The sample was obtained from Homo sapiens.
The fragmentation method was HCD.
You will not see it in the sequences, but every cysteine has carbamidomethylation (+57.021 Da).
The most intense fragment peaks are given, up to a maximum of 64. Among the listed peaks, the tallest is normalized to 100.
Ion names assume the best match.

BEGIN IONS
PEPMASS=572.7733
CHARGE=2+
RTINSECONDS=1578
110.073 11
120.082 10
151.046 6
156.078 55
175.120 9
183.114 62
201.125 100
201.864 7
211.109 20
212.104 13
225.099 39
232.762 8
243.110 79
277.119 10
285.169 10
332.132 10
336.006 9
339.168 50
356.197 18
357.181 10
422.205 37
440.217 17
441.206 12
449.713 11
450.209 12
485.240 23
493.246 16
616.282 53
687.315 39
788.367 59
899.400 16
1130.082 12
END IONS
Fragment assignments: Imm-H at 110.073 | y1 at 156.078 | a2 at 201.125 | b2-H2O at 211.109 | y2-H2O at 225.099 | y2 at 243.110 | internal AMQ[+0.9840] at 332.132 | b3-H2O at 339.168 | y3 at 356.197 | b3 at 357.181 | b4-H2O at 440.217 | b4-NH3 at 441.206 | y8-H2O++ at 449.713 | y8-NH3++ at 450.209 | y4 at 485.240 | y5 at 616.282 | y6 at 687.315 | y7 at 788.367 | y8-NH3 at 899.400
Proposed peptides:
#1 EVQTAMQ[+0.9840]ISH (firm)
PTMs: deamidation on Q7
Calculated mass: 1143.5230 Da
Error: +7.9 ppm
Matched intensity: 75%
Backbone bonds with an ion: 7 of 9
Species: Homo sapiens
Neutral mass: 1143.532 Da
Stretches of unproven order: E1-Q3